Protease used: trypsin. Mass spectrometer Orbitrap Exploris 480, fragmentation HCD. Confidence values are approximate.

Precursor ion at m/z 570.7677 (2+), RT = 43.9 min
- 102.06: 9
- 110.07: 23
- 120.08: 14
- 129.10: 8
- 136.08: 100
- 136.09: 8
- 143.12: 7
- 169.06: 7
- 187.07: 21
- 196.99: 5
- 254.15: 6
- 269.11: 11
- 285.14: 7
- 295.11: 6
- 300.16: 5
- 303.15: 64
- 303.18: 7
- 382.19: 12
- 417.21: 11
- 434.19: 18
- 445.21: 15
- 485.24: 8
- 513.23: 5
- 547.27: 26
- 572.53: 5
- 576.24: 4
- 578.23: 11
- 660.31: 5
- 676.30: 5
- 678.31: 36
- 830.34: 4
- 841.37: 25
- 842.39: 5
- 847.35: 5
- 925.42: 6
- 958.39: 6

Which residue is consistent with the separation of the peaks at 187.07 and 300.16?
They sit 113.09 apart, and that matches leucine or isoleucine (L/I) (residue mass 113.08).

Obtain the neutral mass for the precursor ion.
A neutral mass of 1139.521 Da follows from (m/z − 1.00728) × 2.

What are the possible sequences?
1. EGLYMIMHF - secure

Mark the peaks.
102.06 = a(1)+, 110.07 = imm. H, 120.08 = imm. F, 136.08 = imm. Y, 169.06 = b(2)-H2O+, 187.07 = b(2)+, 269.11 = internal MH, 285.14 = y(2)-H2O+, 295.11 = internal YM, 300.16 = b(3)+, 303.15 = y(2)+, 382.19 = internal IMH, 434.19 = y(3)+, 445.21 = b(4)-H2O+, 513.23 = internal MIMH, 547.27 = y(4)+, 576.24 = b(5)-H2O+, 678.31 = y(5)+, 841.37 = y(6)+